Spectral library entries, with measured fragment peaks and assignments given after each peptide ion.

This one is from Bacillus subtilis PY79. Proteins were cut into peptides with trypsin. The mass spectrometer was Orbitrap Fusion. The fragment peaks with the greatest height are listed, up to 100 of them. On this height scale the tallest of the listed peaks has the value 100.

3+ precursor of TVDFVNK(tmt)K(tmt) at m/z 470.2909
101.071: 4
110.071: 9
120.081: 7 immonium F
136.076: 3
159.133: 1
173.129: 47 a2
175.119: 3
176.160: 4
179.091: 1
188.160: 3
197.129: 1
201.124: 6 b2
229.167: 2
230.171: 36 tag ion
235.108: 6
247.197: 1
248.181: 13
253.166: 1
255.206: 4
255.261: 1
259.266: 100
263.103: 2
273.213: 1
309.228: 2
313.244: 2
315.260: 2
316.151: 4 b3
330.271: 2
341.251: 3
343.255: 1
344.216: 2
345.198: 5
367.230: 1
369.246: 12
376.277: 23 y1
377.206: 2
386.261: 3
392.226: 2
398.272: 1
400.277: 1
426.267: 2
426.304: 1
430.287: 2
433.299: 2
437.290: 1
442.299: 13
449.604: 1
458.283: 5
460.278: 1
472.308: 1
473.294: 1
475.346: 2
487.310: 1
491.305: 2
501.288: 2
513.326: 4
515.304: 2
523.344: 1
524.276: 4
537.336: 2
541.320: 4
559.332: 7
574.342: 1
575.405: 3
595.346: 2
602.337: 2
614.409: 1
616.352: 2
623.345: 1
632.384: 2
642.368: 4
660.379: 5
672.429: 2
687.423: 2
689.449: 6
721.382: 2
733.536: 5 y2
761.462: 1
771.497: 1
782.439: 1
788.522: 3
789.520: 6
830.552: 1 y3-NH3
833.476: 1
847.579: 21 y3
851.486: 2
879.514: 7
895.521: 1
917.566: 5
921.535: 5
935.587: 9
946.648: 18 y4
979.581: 2
1033.596: 5 b7
1050.614: 25
1093.717: 23 y5
1190.718: 2
1208.744: 35 y6
1249.755: 2
1309.785: 2
Assignment confidence: 0.99

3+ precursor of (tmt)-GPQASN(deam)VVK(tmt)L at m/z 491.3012
110.072: 8
120.081: 3
123.042: 2
136.076: 6
171.150: 2
173.129: 2
176.160: 5
181.084: 1
187.108: 4
188.160: 3
192.626: 1
197.079: 2
203.067: 2
213.088: 5
217.109: 4
229.168: 3
230.171: 49 tag ion
248.182: 12
249.156: 2
255.121: 2
256.094: 3
259.265: 100
287.193: 15 b1
300.242: 2
313.245: 3
315.740: 2
316.241: 2
326.686: 2
328.237: 4
330.271: 2
331.219: 3
351.732: 11
352.234: 19
356.250: 5 a2
375.274: 2
376.277: 21
384.246: 2 b2
386.262: 19
388.241: 2
401.272: 20
414.256: 2
419.769: 3
423.199: 1
430.303: 2
432.267: 12
433.766: 5
442.279: 2
455.287: 17
457.335: 9
471.314: 2
474.296: 4
475.346: 7
484.310: 14 a3
485.328: 3
489.362: 53 y2
494.283: 3
512.305: 62 b3
525.299: 4
541.331: 25
544.331: 2
545.331: 5
555.347: 9 a4
556.404: 4 internal VVK(tmt)
566.316: 3 b4-NH3
569.326: 31
583.342: 25 b4
588.430: 39 y3
610.353: 6
628.364: 14
635.338: 5
638.348: 38
642.379: 2 a5
652.363: 2 b5-H2O
656.359: 32
670.374: 6 b5
671.430: 3 internal N(deam)VVK(tmt)
680.402: 2
687.499: 8 y4
708.398: 4
713.417: 5
723.435: 9
725.423: 2
741.446: 4
751.439: 9
758.464: 2
767.391: 6 b6-H2O
768.379: 4 b6-NH3
784.404: 2
785.401: 91 b6
802.526: 6 y5
806.401: 2
822.422: 3
823.424: 33
835.433: 1
836.438: 3
856.474: 3 a7
884.469: 8 b7
889.558: 2 y6
910.570: 2
982.560: 7
Assignment confidence: 0.99